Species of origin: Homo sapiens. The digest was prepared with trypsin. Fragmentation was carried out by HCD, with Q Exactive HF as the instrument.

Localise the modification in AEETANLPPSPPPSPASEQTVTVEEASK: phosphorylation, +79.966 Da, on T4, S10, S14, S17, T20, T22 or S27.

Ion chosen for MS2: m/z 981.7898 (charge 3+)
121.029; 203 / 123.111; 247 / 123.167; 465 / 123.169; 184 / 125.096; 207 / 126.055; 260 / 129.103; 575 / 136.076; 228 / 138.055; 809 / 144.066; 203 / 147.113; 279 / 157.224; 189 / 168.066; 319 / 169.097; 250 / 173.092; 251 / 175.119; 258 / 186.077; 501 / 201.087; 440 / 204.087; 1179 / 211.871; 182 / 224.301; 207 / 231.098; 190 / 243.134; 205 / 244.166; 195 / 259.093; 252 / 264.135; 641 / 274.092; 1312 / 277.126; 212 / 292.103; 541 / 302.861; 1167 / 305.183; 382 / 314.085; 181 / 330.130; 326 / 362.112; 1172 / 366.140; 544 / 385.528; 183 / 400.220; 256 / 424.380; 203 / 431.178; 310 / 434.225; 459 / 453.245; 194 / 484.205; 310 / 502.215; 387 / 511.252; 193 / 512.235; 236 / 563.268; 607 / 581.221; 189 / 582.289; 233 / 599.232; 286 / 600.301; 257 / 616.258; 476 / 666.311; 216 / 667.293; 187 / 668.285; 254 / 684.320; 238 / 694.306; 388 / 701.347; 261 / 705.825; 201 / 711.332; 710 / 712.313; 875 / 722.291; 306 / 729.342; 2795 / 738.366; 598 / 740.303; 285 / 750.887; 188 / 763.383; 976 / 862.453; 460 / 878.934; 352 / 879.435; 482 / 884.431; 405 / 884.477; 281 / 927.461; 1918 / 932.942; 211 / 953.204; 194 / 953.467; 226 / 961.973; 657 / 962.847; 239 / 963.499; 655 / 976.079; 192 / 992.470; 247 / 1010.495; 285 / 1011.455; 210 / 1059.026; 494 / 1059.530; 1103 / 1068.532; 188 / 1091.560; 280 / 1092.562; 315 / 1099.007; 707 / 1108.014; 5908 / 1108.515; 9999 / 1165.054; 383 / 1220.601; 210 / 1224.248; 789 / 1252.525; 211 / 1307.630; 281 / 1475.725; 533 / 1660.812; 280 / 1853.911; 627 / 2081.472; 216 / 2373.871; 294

With the modification at S10, the peptide reads AEETANLPPS(+79.97)PPPSPASEQTVTVEEASK. The assignment to S10 agrees with y17 2+ at 878.934, y18 2+ at 927.461 and y18 at 1853.911, while the assignment to S14 does not. The ions b6 at 616.258, b7 at 729.342 and y21 2+ at 1108.014 fit S10 and not T4. A modification at S10 accounts for y14 2+ at 738.366, y18 2+ at 927.461 and y18 at 1853.911, whereas one at S17 does not.

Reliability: 99%
Assignments:
- 147.113: y1
- 305.183: y3
- 434.225: y4
- 563.268: y5
- 763.383: y7
- 862.453: y8
- 963.499: y9
- 1091.560: y10
- 1220.601: y11
- 1307.630: y12
- 1475.725: y14
- 738.366: y14 2+
- 878.934: y17 2+
- 1853.911: y18
- 927.461: y18 2+
- 1108.014: y21 2+
- 201.087: b2
- 330.130: b3
- 431.178: b4
- 502.215: b5
- 616.258: b6
- 729.342: b7
- 129.103: y1-H2O
- 961.973: y19-H3PO4 2+
- 1010.495: y20-H3PO4 2+
- 1059.026: y21-H3PO4 2+
- 1099.007: y21-H2O 2+
- 484.205: b5-H2O
- 599.232: b6-NH3
- 711.332: b7-H2O
- 712.313: b7-NH3
- 992.470: b10-H3PO4
- 173.092: a2
- 701.347: a7
- 169.097: internal-PA
- 231.098: internal-ET
- 259.093: internal-EE
- 362.112: internal-PPS(+79.97)
- 400.220: internal-TANL
- 879.435: y17 2+ iso1
- 1059.530: y21-H3PO4 2+ iso1
- 1092.562: y10 iso1
- 1108.515: y21 2+ iso1